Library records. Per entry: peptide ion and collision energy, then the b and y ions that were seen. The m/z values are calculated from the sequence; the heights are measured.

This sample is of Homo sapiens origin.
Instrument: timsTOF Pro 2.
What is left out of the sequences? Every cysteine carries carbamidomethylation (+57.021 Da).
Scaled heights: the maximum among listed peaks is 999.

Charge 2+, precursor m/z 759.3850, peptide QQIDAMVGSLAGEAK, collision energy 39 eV
1148.562: 401 (y_12), 1033.535: 999 (y_11), 962.498: 448 (y_10), 843.403: 417 (b_8), 831.457: 448 (y_9),
732.389: 637 (y_8), 588.335: 496 (y_6), 475.251: 629 (y_5)

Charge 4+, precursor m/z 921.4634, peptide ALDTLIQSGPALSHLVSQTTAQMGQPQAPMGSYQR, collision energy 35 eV
1319.616: 427 (y_12), 1275.155: 566 (b_25^2+), 1211.126: 120 (b_24^2+), 1134.536: 343 (y_10), 1117.095: 710 (b_22^2+),
1083.507: 626 (y_20^2+), 1037.483: 957 (y_9), 1033.973: 301 (y_19^2+), 926.427: 283 (y_17^2+), 909.425: 66 (y_8),
899.483: 379 (b_9), 842.462: 572 (b_8), 838.388: 470 (y_7), 808.954: 463 (b_16^2+), 755.430: 289 (b_7),
741.335: 993 (y_6), 660.312: 831 (y_12^2+), 631.801: 981 (y_11^2+), 627.371: 373 (b_6), 610.294: 427 (y_5),
567.772: 879 (y_10^2+), 514.287: 379 (b_5), 466.241: 193 (y_3), 419.697: 999 (y_7^2+), 401.203: 620 (b_4)

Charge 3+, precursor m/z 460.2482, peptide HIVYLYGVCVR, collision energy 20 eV
945.519: 182 (b_8), 846.451: 453 (b_7), 789.429: 310 (b_6), 753.371: 434 (y_6), 626.366: 961 (b_5),
590.308: 999 (y_5), 533.286: 676 (y_4), 513.282: 519 (b_4), 434.218: 554 (y_3), 423.729: 472 (b_7^2+),
395.218: 388 (b_6^2+), 377.189: 467 (y_6^2+), 350.219: 554 (b_3), 274.187: 540 (y_2)